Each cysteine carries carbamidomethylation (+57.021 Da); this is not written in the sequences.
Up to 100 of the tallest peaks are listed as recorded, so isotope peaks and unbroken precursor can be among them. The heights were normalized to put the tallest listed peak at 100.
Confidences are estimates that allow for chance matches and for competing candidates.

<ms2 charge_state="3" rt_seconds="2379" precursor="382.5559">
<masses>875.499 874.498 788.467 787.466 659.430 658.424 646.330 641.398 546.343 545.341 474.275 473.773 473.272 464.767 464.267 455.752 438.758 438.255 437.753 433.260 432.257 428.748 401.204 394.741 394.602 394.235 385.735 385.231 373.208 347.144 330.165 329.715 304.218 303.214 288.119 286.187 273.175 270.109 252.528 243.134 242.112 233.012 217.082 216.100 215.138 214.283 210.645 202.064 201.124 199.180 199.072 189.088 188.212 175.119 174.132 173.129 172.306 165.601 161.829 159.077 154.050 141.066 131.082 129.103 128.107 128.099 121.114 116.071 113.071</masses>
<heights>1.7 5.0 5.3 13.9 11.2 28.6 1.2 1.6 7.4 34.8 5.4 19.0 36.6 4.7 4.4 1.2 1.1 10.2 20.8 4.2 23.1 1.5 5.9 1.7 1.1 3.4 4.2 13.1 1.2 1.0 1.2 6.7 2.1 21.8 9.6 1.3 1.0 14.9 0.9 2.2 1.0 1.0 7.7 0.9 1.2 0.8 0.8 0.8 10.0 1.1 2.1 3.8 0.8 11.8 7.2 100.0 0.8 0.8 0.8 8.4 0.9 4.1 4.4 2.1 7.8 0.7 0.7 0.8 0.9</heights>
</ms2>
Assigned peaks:
* 175.12 = y1 +R
* 303.21 = y2 +K
* 432.26 = y3 +E
* 545.34 = y4 +I
* 273.18 = y4(2+)
* 658.42 = y5 +L
* 329.72 = y5(2+)
* 787.47 = y6 +E
* 394.24 = y6(2+)
* 874.50 = y7 +S
* 437.75 = y7(2+)
* 473.27 = y8(2+) +A
* 201.12 = b2 +SI
* 286.19 = y2-NH3
* 641.40 = y5-NH3
* 385.23 = y6-H2O(2+)
* 428.75 = y7-H2O(2+)
* 464.27 = y8-H2O(2+)
* 173.13 = a2
* 131.08 = AS-CO internal
* 141.07 = AS-H2O internal
* 159.08 = AS internal
* 189.09 = SE-CO internal
* 199.07 = SE-H2O internal
* 215.14 = EL-CO internal
* 217.08 = SE internal
* 243.13 = EL internal
* 270.11 = ASE-H2O internal
* 288.12 = ASE internal
* 330.17 = SEL internal
* 401.20 = IASE internal
* 174.13 = a2 13C
* 304.22 = y2 13C
* 385.74 = y6-H2O(2+) 13C
* 394.74 = y6(2+) 13C
* 433.26 = y3 13C
* 438.26 = y7(2+) 13C
* 438.76 = y7(2+) 13C2
* 464.77 = y8-H2O(2+) 13C
* 473.77 = y8(2+) 13C
* 474.28 = y8(2+) 13C2
* 546.34 = y4 13C
* 659.43 = y5 13C
* 788.47 = y6 13C
* 875.50 = y7 13C
Sequences that fit: {"SIASELIEKR": 0.99}
Monoisotopic mass: 1144.6452 Da
Precursor error: +0.6 ppm
Matched intensity: 94%
Backbone bonds with an ion: 8 of 9
Taxon: Homo sapiens
Precursor neutral mass: 1144.646 Da
Residues the ladder does not order: S1-I2

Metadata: The analysed material came from Homo sapiens. These are HCD spectra.